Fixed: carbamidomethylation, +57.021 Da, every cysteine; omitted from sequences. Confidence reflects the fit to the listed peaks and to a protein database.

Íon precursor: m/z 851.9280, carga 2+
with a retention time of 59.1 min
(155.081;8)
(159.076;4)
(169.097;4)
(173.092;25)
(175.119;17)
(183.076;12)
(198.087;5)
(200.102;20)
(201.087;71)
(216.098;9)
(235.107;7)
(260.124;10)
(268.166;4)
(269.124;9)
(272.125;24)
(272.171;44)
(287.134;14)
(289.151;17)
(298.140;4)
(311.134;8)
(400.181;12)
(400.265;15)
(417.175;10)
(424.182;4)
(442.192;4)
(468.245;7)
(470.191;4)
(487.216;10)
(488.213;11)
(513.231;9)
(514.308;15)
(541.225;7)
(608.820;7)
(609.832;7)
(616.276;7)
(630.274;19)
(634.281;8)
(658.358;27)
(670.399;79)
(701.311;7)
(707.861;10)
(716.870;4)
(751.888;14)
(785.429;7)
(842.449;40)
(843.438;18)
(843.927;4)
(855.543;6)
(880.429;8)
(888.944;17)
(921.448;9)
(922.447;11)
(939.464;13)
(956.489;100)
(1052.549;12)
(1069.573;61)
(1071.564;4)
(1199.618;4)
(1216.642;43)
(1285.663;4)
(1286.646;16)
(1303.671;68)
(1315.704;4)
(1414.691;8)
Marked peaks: 173.092 [a2]; 175.119 [y1]; 183.076 [b2-H2O]; 198.087 [QS-H2O internal]; 200.102 [AQ internal]; 201.087 [b2]; 216.098 [QS internal]; 235.107 [SF internal]; 269.124 [AQS-H2O internal]; 272.125 [b3]; 272.171 [y2]; 287.134 [AQS internal]; 400.181 [b4]; 400.265 [y3]; 470.191 [b5-NH3]; 487.216 [b5]; 514.308 [y4]; 608.820 [y11^2]; 616.276 [b6-H2O]; 634.281 [b6]; 670.399 [y6]; 707.861 [y13-NH3^2]; 751.888 [y14^2]; 785.429 [y7]; 842.449 [y8]; 939.464 [y9-NH3]; 956.489 [y9]; 1052.549 [y10-NH3]; 1069.573 [y10]; 1199.618 [y11-NH3]; 1216.642 [y11]; 1285.663 [y12-H2O]; 1286.646 [y12-NH3]; 1303.671 [y12]; 1414.691 [y13-NH3]
Match: AEAQSFINGDGVNKPR
Match confidence: secure, 99%
Other possibilities: none
PTMs: none
Error: -1.2 ppm
Share of listed intensity explained: 76%
Backbone bonds with an ion: 13 of 15
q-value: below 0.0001
Observed mass: 1701.841 Da

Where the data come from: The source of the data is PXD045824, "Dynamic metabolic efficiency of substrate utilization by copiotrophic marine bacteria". The study covers Alteromonas macleodii and Ruegeria pomeroyi DSS-3. Sample details: strain: DSS-3; material: cells; medium: acetate. Digestion of the proteins employed trypsin. The instrument was Orbitrap Fusion.